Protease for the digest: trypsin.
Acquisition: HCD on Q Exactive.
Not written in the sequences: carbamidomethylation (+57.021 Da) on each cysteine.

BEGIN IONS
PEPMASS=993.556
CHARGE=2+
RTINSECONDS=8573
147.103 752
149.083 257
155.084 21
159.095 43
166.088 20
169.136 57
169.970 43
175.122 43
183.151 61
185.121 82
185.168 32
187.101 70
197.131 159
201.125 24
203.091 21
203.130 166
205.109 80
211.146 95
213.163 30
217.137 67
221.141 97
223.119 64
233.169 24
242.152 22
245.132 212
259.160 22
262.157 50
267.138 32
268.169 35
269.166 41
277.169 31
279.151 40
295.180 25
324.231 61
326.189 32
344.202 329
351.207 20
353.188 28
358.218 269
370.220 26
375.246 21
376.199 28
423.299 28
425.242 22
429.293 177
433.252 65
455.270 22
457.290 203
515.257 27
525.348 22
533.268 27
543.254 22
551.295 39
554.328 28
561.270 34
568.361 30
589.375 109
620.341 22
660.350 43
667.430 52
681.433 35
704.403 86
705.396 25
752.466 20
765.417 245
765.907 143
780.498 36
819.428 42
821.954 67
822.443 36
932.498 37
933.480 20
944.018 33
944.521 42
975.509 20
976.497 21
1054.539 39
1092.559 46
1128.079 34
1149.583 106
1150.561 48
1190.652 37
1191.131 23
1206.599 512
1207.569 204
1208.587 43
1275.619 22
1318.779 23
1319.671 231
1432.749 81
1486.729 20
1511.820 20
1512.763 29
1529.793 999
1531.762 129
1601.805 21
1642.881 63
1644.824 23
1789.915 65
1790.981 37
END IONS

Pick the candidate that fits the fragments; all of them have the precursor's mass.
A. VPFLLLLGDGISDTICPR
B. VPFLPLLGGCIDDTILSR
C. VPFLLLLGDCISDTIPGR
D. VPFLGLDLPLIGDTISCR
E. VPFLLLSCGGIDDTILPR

Best fit: B
A count of matched b and y ions gives 9 for A, 19 for B, 9 for C, 9 for D and 10 for E.

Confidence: high, 99%
Peak annotations: 175.122 is y1+ | 262.157 is y2+ | 375.246 is y3+ | 589.375 is y5+ | 704.403 is y6+ | 819.428 is y7+ | 932.498 is y8+ | 1092.559 is y9+ | 1149.583 is y10+ | 1206.599 is y11+ | 1319.671 is y12+ | 660.350 is y12++ | 1432.749 is y13+ | 1529.793 is y14+ | 765.417 is y14++ | 1642.881 is y15+ | 821.954 is y15++ | 944.018 is y17++ | 197.131 is b2+ | 344.202 is b3+ | 457.290 is b4+ | 554.328 is b5+ | 667.430 is b6+ | 780.498 is b7+ | 245.132 is y2-NH3+ | 358.218 is y3-NH3+ | 1511.820 is y14-H2O+ | 1512.763 is y14-NH3+ | 326.189 is b3-H2O+ | 169.136 is a2+ | 429.293 is a4+ | 183.151 is int LP-CO | 201.125 is int LS | 211.146 is int LP | 324.231 is int LPL | 455.270 is int PFLP | 568.361 is int PFLPL | 944.521 is y17++ isotope